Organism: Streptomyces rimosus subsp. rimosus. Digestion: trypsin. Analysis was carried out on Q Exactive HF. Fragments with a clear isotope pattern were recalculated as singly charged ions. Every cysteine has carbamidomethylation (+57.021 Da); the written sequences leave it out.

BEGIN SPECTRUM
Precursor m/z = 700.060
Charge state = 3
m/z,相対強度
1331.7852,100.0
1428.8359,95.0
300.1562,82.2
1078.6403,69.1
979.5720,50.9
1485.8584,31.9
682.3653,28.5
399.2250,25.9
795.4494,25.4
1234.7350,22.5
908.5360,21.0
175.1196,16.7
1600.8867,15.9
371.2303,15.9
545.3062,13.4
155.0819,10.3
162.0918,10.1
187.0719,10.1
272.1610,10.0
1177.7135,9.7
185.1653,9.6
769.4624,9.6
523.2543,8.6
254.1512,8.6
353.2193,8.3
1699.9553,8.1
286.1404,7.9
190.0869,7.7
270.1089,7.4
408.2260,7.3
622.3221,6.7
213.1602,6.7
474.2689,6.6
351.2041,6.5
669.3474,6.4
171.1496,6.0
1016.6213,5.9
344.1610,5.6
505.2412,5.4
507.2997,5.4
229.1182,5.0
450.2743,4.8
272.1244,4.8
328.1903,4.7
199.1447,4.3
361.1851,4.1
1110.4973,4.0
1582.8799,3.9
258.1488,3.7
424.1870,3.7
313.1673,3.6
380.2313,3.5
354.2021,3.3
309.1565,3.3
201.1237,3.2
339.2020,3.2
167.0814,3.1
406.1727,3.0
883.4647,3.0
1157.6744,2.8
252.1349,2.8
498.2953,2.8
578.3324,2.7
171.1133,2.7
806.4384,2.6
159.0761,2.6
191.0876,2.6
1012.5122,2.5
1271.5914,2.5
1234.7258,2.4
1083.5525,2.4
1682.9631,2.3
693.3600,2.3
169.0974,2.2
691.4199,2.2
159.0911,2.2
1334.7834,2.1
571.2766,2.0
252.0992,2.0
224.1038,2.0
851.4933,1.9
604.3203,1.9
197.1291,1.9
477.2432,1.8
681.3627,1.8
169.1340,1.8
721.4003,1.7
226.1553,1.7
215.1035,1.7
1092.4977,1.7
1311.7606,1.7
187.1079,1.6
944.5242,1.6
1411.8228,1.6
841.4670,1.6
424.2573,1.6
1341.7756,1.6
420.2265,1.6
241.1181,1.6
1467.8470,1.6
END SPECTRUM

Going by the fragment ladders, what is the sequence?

A neutral mass of 2097.158 Da follows from the precursor at m/z 700.060 with charge 3+.

y ions, from the C-terminus, starting at water plus a proton (19.018):
y1 175.1196: +156.1018 = R
y? 361.1851: +186.0655 = a gap (could be W, or A + D, or E + G, in either order)
y? 474.2689: +113.0838 = L/I
y? 545.3062: +71.0373 = A
y? 682.3653: +137.0591 = H
y? 795.4494: +113.0841 = L/I
y? 908.5360: +113.0866 = L/I
y? 979.5720: +71.0360 = A
y? 1078.6403: +99.0683 = V
y? 1177.7135: +99.0732 = V
y? 1234.7258: +57.0123 = G
y? 1331.7852: +97.0594 = P
y? 1428.8359: +97.0507 = P
y? 1485.8584: +57.0225 = G
y? 1600.8867: +115.0283 = D
y? 1699.9553: +99.0686 = V
Last y -> MH+ (whole peptide): 398.21 = an unresolved gap

b ladder, read from the N-terminal end, beginning with a proton (1.007):
b? 187.0719: +186.0646 = a gap (could be W, or A + D, or E + G, in either order)
b? 300.1562: +113.0843 = L/I
b? 399.2250: +99.0688 = V
b? 498.2953: +99.0703 = V

Together the steps give (186.0646 Da)LVVDGPPGVVALLHAL(186.0655 Da)R, with each open stretch written as its mass. Each L may be isoleucine.

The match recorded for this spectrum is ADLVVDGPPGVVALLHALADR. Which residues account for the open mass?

AD accounts for the 186.0646 gap (calc. 186.064).
AD accounts for the 186.0655 gap (calc. 186.064).
The whole peptide comes to 2097.158 Da, against 2097.158 measured.

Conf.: 99%
Annotation: 155.0819 [int GP]; 159.0761 [a2]; 171.1133 [int VA]; 171.1496 [int VV-CO]; 175.1196 [y1]; 185.1653 [int LV-CO]; 187.0719 [b2]; 187.1079 [int VD-CO]; 199.1447 [int VV]; 201.1237 [int DL-CO]; 213.1602 [int LV]; 215.1035 [int VD]; 229.1182 [int DL]; 252.1349 [int GPP]; 254.1512 [int PGV]; 270.1089 [int DGP]; 272.1244 [int VDG]; 272.1610 [a3]; 300.1562 [b3]; 309.1565 [int GPPG]; 328.1903 [int DLV]; 344.1610 [y3-NH3]; 351.2041 [int PPGV]; 353.2193 [int PGVV]; 361.1851 [y3]; 371.2303 [a4]; 399.2250 [b4]; 424.2573 [int PGVVA]; 450.2743 [int PPGVV]; 474.2689 [y4]; 498.2953 [b5]; 545.3062 [y5]; 682.3653 [y6]; 795.4494 [y7]; 908.5360 [y8]; 979.5720 [y9]; 1078.6403 [y10]; 1177.7135 [y11]; 1234.7258 [y12]; 1331.7852 [y13]; 1411.8228 [y14-NH3]; 1428.8359 [y14]; 1467.8470 [y15-H2O]; 1485.8584 [y15]; 1582.8799 [y16-H2O]; 1600.8867 [y16]; 1699.9553 [y17]